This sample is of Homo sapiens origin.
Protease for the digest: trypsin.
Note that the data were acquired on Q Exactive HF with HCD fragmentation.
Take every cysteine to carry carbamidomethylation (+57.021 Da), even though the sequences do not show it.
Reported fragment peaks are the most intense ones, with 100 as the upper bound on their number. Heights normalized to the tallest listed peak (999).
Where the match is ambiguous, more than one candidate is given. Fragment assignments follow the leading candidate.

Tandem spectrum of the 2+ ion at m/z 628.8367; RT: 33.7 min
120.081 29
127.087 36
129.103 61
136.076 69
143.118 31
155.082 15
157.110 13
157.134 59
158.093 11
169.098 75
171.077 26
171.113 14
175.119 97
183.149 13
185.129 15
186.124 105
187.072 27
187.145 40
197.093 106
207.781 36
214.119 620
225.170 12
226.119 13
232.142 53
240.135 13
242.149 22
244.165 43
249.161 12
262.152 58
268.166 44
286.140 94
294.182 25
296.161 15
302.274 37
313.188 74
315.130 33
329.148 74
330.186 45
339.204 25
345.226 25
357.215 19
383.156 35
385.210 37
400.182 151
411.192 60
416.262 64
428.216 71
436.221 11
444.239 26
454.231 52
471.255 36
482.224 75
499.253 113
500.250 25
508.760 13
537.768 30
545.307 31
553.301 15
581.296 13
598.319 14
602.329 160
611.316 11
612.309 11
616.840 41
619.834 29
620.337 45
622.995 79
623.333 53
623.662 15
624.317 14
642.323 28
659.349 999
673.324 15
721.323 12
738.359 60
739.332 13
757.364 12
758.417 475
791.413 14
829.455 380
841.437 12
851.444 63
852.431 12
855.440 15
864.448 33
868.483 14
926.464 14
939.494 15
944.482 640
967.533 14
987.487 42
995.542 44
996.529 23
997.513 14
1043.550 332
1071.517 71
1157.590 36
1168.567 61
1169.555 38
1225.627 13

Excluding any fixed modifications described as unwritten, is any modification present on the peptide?
The answer is no.

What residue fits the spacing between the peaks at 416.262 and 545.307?
They sit 129.045 apart, and that matches glutamate (E) (residue mass 129.043).

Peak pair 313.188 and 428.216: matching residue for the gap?
The spacing comes out at 115.028. That corresponds to aspartate (D), residue mass 115.027.

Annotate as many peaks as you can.
y7+	659.349
y10+	944.482
b2+	214.119
y8+	758.417
y9+	829.455
y11+	1043.550
y6+	602.329
internal-NVDA	400.182
b5+	499.253
b2-NH3+	197.093
a2+	186.124
y1+	175.119
internal-VDA	286.140
b5-NH3+	482.224
internal-NVD	329.148
b3+	313.188
b4+	428.216
y4+	416.262
b4-NH3+	411.192
internal-AL-CO	157.134
y2+	232.142
internal-VDAV	385.210
a5+	471.255
y12+	1157.590
internal-GGEA	315.130
y5+	545.307
internal-AV-CO	143.118
precursor-H2O++	619.834
y7-NH3+	642.323
internal-DA	187.072
y3+	345.226
internal-ALG	242.149
internal-AL	185.129
b3-NH3+	296.161
y10-H2O+	926.464
internal-AV	171.113
b6+	598.319
b6-NH3+	581.296
y1-H2O+	157.110
y1-NH3+	158.093

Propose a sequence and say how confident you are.
  VNVDAVGGEALGR, 99%

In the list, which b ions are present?
b2, b3, b4, b5 and b6.

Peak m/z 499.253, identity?
m/z 499.253 is assigned as b5+, that is, the first 5 residues (VNVDA), charge 1+.

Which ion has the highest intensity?
The m/z 659.349 peak is y7+, meaning the last 7 residues (GGEALGR), charge 1+.